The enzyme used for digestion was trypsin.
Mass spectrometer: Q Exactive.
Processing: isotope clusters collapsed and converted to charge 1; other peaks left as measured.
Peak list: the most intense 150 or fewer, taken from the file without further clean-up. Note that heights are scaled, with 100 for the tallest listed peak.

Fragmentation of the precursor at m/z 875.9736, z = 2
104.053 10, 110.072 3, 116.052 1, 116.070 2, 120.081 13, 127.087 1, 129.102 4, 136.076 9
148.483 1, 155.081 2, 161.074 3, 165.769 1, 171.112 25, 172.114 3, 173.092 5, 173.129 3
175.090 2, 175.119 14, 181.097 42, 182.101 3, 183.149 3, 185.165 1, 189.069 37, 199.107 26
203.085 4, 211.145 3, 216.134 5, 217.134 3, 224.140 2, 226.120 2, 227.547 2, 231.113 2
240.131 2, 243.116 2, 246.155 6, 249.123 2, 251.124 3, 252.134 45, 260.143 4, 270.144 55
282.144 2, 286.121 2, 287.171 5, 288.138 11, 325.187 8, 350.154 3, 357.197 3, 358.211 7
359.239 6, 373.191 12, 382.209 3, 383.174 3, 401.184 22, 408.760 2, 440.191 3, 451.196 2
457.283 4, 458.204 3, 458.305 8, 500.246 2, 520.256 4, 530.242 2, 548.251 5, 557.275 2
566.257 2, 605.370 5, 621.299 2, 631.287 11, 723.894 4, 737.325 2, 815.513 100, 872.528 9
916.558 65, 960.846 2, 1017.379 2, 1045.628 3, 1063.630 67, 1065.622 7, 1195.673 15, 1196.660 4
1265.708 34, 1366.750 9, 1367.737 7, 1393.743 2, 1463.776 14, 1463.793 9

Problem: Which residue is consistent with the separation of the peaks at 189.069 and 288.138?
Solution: Measured gap 99.069 versus residue mass 99.068: a match to valine (V).

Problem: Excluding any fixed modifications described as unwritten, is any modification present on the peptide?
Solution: Nope.

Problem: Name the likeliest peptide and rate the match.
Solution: MGVPTAMFTPLFVIAR (confident, 99%)

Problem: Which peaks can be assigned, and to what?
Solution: 175.119 [y1], 246.155 [y2], 359.239 [y3], 458.305 [y4], 605.370 [y5], 815.513 [y7], 916.558 [y8], 1063.630 [y9], 1265.708 [y11], 1366.750 [y12], 1463.793 [y13], 189.069 [b2], 288.138 [b3], 557.275 [b6], 1045.628 [y9-H2O], 723.894 [y13-NH3++], 161.074 [a2], 260.143 [a3], 155.081 [int(TA-H2O)], 171.112 [int(PT-CO)], 173.092 [int(TA)], 175.090 [int(AM-CO)], 181.097 [int(PT-H2O)], 183.149 [int(PL-CO)], 199.107 [int(PT)], 203.085 [int(AM)], 211.145 [int(PL)], 231.113 [int(FT-H2O)], 249.123 [int(FT)], 252.134 [int(PTA-H2O)], 270.144 [int(PTA)], 350.154 [int(AMF)], 358.211 [int(PLF)], 401.184 [int(PTAM)], 457.283 [int(PLFV)], 548.251 [int(PTAMF)], 104.053 [immonium M], 120.081 [immonium F], 172.114 [int(PT-CO) 13C], 182.101 [int(PT-H2O) 13C]

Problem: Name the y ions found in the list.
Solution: y1, y2, y3, y4, y5, y7, y8, y9, y11, y12 and y13.

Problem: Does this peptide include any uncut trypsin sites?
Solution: No.

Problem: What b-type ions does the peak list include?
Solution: b2, b3 and b6.